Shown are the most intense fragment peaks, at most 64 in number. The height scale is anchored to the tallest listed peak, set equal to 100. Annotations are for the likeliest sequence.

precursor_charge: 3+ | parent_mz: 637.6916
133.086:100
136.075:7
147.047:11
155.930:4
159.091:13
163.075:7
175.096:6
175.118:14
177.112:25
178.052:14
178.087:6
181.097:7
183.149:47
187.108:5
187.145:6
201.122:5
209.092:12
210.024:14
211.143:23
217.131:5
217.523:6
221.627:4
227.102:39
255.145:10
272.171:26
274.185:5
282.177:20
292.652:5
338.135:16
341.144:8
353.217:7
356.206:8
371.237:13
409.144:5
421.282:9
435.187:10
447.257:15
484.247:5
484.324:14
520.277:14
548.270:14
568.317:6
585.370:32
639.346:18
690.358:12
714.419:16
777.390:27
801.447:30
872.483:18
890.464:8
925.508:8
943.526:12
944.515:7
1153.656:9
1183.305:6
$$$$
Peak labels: 175.118 y1+; 181.097 a2+; 209.092 b2+; 255.145 y2-NH3+; 272.171 y2+; 338.135 b3+; 353.217 internal PLAA; 371.237 y3+; 421.282 internal PLPL; 435.187 b4+; 484.324 y4+; 520.277 a5+; 548.270 b5+; 585.370 y5+; 714.419 y6+; 801.447 y7+; 872.483 y8+; 925.508 y9-H2O+; 943.526 y9+; 1153.656 y11+
Putative IDs: {"(-17.03)-QPEPLPLPLAASETLVPR": "secure, 99%"}
Mods: cyclisation to pyroglutamate on the N-terminus
Chemical formula: C88H143N21O26
Bonds covered: 14 of 17
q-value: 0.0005
Taxon: Mus musculus
Measured neutral mass: 1910.053 Da

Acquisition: This sample is of Mus musculus origin. Testis lysates immunoprecipitated with calmodulin 1/2/3 antibody cross-linked to Protein A/G magnetic beads; eluents analysed by nanoLC-MS/MS on Q Exactive HF(-X), HCD; MaxQuant LFQ. The digest was prepared with trypsin. The measurements were made on Q Exactive HF. Multiply charged fragments may be listed at their singly charged m/z, since the data were charge-deconvoluted.